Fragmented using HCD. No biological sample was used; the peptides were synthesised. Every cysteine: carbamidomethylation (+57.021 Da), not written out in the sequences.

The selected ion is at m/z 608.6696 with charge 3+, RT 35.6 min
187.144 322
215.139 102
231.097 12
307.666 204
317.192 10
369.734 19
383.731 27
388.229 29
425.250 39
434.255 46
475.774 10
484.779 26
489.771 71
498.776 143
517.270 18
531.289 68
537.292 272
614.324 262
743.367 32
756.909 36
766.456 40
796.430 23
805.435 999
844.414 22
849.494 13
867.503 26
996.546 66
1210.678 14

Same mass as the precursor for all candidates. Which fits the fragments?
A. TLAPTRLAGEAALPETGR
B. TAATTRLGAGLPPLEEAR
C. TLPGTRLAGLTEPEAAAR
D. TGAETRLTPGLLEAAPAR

C = TLPGTRLAGLTEPEAAAR.

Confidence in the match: 99%
Ion assignments: y3 = 317.192 | y4 = 388.229 | y5 = 517.270 | y6 = 614.324 | y6++ = 307.666 | y7 = 743.367 | y8 = 844.414 | y15++ = 756.909 | y16++ = 805.435 | y16+++ = 537.292 | b2 = 215.139 | b9 = 867.503 | b9++ = 434.255 | b12 = 1210.678 | y16-H2O++ = 796.430 | b9-H2O = 849.494 | b9-H2O++ = 425.250 | a2 = 187.144 | int(TE) = 231.097